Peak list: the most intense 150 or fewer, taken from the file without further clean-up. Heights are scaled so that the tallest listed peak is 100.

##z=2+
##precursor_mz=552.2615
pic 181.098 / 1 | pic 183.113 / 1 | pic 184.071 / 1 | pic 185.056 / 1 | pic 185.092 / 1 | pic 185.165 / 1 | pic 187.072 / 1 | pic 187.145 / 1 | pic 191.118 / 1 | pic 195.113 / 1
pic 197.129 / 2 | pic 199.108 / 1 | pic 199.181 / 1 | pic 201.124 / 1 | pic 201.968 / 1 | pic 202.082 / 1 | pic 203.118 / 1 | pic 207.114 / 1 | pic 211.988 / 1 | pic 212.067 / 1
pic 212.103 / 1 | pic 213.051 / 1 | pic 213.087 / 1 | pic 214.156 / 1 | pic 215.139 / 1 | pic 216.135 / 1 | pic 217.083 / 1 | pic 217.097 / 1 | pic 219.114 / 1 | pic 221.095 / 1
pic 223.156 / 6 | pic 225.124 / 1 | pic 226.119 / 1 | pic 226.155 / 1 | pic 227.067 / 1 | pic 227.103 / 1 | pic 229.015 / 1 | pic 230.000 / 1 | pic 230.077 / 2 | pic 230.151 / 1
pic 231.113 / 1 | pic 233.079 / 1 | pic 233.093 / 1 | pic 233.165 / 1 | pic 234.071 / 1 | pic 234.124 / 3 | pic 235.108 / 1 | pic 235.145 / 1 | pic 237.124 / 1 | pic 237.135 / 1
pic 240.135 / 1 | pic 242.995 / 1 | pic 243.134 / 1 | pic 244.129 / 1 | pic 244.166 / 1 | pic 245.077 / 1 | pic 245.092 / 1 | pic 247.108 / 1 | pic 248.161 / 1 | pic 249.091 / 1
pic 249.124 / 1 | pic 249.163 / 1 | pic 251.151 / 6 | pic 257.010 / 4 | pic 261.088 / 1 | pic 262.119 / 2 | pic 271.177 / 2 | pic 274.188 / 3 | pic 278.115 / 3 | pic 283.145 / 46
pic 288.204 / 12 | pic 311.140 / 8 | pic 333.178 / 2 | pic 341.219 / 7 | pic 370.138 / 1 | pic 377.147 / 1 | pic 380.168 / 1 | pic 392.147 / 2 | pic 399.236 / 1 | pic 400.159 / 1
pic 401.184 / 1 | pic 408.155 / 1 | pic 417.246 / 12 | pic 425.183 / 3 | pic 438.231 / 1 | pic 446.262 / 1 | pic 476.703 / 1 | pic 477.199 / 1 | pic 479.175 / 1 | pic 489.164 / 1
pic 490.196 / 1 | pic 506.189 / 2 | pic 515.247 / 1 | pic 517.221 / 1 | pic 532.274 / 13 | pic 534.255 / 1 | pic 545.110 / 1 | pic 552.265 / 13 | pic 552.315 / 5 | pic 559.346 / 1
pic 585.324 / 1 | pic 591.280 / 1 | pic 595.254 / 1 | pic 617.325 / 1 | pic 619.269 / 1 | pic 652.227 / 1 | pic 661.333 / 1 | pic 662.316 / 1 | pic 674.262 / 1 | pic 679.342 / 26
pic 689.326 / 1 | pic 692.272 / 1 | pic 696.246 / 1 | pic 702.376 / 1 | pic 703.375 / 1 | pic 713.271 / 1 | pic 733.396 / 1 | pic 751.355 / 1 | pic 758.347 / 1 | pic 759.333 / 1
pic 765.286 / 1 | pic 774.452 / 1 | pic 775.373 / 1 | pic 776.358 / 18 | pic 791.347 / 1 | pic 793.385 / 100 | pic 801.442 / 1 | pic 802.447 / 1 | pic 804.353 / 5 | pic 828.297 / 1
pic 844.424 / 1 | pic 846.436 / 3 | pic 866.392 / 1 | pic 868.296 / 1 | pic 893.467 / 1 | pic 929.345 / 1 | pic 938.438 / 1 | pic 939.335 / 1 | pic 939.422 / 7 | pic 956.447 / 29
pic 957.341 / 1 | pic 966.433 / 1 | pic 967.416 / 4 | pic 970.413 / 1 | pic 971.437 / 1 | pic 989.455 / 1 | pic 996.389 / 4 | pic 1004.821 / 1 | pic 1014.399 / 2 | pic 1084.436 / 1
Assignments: 288.204 is y2, 417.246 is y3, 532.274 is y4, 679.342 is y5, 793.385 is y6, 956.447 is y7, 311.140 is b2, 425.183 is b3, 271.177 is y2-NH3, 399.236 is y3-H2O, 515.247 is y4-NH3, 661.333 is y5-H2O, 662.316 is y5-NH3, 775.373 is y6-H2O, 776.358 is y6-NH3, 938.438 is y7-H2O, 939.422 is y7-NH3, 408.155 is b3-NH3, 283.145 is a2, 552.265 is parent^2, 215.139 is int. EI-CO, 217.083 is int. DE-CO, 225.124 is int. EI-H2O, 227.067 is int. DE-H2O, 234.124 is int. NF-CO, 243.134 is int. EI, 245.077 is int. DE, 262.119 is int. NF, 278.115 is int. YN, 377.147 is int. NFD, 392.147 is int. FDE, 506.189 is int. NFDE
Peptide call: FYNFDEIR [99%]
Elemental formula: C52H70N12O15 | Theoretical neutral mass: 1102.5084 Da | Matched intensity: 74% | Cleavages seen: 6 of 7 | Source protein: Vacuolar protein sorting-associated protein 1 (VPS1, P21576) | Position in protein: 133-140 | Neutral mass: 1102.508 Da

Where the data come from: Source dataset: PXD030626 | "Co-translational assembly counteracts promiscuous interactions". Source species: Saccharomyces cerevisiae. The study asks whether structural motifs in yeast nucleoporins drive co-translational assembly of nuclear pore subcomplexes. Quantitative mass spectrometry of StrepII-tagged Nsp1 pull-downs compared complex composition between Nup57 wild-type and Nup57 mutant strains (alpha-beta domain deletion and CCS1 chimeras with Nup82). Digestion was done with trypsin. Acquisition was done on Orbitrap Fusion Lumos. The software merged each recognised isotope cluster into one peak at charge 1.